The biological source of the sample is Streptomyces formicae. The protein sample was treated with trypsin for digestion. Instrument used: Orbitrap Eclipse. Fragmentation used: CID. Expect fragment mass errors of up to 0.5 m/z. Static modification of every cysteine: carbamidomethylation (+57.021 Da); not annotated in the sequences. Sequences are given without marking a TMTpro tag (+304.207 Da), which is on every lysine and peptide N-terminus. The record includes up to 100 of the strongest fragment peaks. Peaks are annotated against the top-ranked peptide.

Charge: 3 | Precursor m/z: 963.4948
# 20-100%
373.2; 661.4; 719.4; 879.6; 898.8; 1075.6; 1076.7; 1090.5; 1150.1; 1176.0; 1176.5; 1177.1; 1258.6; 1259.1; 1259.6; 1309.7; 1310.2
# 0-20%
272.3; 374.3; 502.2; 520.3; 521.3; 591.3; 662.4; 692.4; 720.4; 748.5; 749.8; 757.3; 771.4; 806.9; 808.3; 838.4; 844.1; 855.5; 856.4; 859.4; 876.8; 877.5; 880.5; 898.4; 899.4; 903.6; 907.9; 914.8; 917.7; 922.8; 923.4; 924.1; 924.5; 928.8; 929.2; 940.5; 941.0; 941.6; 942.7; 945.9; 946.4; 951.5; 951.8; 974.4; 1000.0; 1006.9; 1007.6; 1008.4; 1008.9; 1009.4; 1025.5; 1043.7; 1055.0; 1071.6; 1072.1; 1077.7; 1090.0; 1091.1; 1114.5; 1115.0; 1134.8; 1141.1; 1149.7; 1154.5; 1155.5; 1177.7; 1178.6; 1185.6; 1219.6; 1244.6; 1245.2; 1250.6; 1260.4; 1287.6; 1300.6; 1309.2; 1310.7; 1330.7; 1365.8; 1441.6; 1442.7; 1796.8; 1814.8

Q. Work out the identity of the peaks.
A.
b20-H2O++ 1176.5
b21++ 1259.1
b7 1075.6
b9 1259.6
b7 M+1 1076.7
y3 373.2
b5 879.6
b18-H2O++ 1090.5
b4 719.4
b19++ 1150.1
b5 M+1 880.5
y5 591.3
y17++ 907.9
b15++ 923.4
b20++ 1185.6
y7 855.5
b22++ 1309.2
y6 692.4
y4 520.3
y10-H2O or b8-H2O 1154.5
y17-NH3 1796.8
y3 M+1 374.3
y17-H2O++ 898.4
b17-H2O++ 1008.4
b4 M+1 720.4
b9 M+1 1260.4
y4-H2O 502.2
b10 1330.7
y7-NH3 838.4
y2 272.3
y9-H2O 1025.5

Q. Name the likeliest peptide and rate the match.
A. {"TSLLCPVPSASDLAETSYTAFTPR": "almost certain"}